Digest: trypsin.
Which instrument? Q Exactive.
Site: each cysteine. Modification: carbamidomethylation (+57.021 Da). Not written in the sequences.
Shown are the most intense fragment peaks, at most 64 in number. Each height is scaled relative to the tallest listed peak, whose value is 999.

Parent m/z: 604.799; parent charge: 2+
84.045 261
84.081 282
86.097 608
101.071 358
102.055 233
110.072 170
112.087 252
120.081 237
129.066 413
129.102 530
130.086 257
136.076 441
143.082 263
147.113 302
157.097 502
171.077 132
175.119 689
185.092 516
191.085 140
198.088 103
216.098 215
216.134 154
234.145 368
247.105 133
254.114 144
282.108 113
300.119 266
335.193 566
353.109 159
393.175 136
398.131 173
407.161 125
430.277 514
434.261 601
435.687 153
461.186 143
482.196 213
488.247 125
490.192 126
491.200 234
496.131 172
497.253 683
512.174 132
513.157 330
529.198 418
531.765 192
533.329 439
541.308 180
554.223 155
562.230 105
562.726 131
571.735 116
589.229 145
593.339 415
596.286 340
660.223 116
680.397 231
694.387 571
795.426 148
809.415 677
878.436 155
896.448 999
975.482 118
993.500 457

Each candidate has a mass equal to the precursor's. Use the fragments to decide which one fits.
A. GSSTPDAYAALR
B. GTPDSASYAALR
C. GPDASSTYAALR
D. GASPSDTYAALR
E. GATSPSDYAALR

Best fit: D
Counting the matched b and y ions gives 3 for A, 3 for B, 4 for C, 10 for D and 4 for E.

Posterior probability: 99%
Annotated peaks:
imm L/I 86.10
a2 101.07
imm R-NH3 112.09
b2 129.07
imm Y 136.08
internal-AA 143.08
internal-SP-CO 157.10
y1 175.12
internal-SP 185.09
b3-H2O 198.09
b3 216.10
internal-PSD-H2O 282.11
internal-PSD 300.12
y4 430.28
y9-H2O²⁺ 488.25
y9²⁺ 497.25
y10-H2O²⁺ 531.77
y5 593.34
precursor-NH3²⁺ 596.29
y6 694.39
y7 809.42
y8-H2O 878.44
y8 896.45
y9-H2O 975.48
y9 993.50